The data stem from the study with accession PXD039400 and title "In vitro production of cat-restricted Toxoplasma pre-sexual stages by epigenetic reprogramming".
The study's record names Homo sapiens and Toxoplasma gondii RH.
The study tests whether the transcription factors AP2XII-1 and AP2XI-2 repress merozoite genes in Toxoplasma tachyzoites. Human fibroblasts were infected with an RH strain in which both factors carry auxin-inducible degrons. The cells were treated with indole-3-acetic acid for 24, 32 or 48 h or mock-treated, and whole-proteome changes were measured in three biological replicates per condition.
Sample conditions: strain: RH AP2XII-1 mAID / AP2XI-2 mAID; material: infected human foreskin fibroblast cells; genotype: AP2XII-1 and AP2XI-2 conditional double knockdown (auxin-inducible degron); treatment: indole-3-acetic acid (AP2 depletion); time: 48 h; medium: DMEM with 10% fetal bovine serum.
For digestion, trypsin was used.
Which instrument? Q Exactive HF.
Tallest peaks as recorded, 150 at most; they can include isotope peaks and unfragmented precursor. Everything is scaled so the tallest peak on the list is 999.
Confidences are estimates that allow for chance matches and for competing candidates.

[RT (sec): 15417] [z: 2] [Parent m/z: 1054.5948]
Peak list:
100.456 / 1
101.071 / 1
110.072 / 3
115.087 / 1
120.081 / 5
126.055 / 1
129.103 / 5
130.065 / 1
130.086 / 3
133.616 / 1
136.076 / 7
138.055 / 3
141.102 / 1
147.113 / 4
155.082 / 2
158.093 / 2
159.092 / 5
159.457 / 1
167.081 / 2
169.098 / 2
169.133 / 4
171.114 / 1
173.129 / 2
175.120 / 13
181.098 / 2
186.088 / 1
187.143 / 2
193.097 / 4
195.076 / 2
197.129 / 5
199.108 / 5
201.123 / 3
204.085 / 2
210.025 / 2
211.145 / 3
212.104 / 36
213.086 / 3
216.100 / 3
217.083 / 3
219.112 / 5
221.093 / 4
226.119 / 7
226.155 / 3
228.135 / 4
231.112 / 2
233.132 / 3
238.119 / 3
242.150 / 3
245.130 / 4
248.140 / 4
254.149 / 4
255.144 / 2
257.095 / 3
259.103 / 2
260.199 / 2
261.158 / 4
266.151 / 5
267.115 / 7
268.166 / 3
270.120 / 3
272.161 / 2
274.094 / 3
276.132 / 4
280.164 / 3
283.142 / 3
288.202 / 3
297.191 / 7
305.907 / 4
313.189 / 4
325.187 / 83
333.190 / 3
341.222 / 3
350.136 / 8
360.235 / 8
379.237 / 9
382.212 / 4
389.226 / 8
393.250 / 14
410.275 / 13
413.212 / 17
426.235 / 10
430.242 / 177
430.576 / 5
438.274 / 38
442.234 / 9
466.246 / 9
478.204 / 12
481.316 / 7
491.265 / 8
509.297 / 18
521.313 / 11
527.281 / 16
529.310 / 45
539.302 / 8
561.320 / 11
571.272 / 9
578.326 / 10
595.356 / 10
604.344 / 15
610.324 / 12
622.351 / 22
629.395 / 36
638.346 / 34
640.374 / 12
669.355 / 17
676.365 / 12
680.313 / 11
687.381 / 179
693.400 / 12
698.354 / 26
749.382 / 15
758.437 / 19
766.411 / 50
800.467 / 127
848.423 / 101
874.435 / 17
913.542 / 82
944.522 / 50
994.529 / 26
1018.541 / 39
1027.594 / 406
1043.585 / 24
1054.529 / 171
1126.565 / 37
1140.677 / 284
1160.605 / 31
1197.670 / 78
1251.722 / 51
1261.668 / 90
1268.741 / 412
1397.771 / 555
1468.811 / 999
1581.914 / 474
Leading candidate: TTPNLLAEQINLLGTVPGTR
Match confidence: 0.99
Modifications: none
Mass error: +5.4 ppm
Share of listed intensity explained: 78%
Cleavages seen: 13 of 19
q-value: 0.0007
Taxon: Toxoplasma gondii
Matched peaks:
immonium Q 101.071
internal PG 155.082
y1-NH3 158.093
internal VP-CO 169.133
internal LG 171.114
internal TV-CO 173.129
y1 175.120
internal TP-H2O 181.098
internal VP 197.129
internal TP 199.108
internal TV 201.123
internal PN 212.104
internal NL 228.135
internal QI 242.150
internal VPG 254.149
a3 272.161
internal PNL 325.187
y3 333.190
internal NLL 341.222
y4-NH3 413.212
internal TPNL 426.235
y4 430.242
internal PNLL 438.274
internal LAEQ 442.234
b5 527.281
y5 529.310
b6-H2O 622.351
b6 640.374
y7-H2O 669.355
y7 687.381
b7-H2O 693.400
y8 800.467
y9 913.542
y18-H2O^2 944.522
y10 1027.594
y11 1140.677
y12-NH3 1251.722
y12 1268.741
y13 1397.771
y14 1468.811
y15 1581.914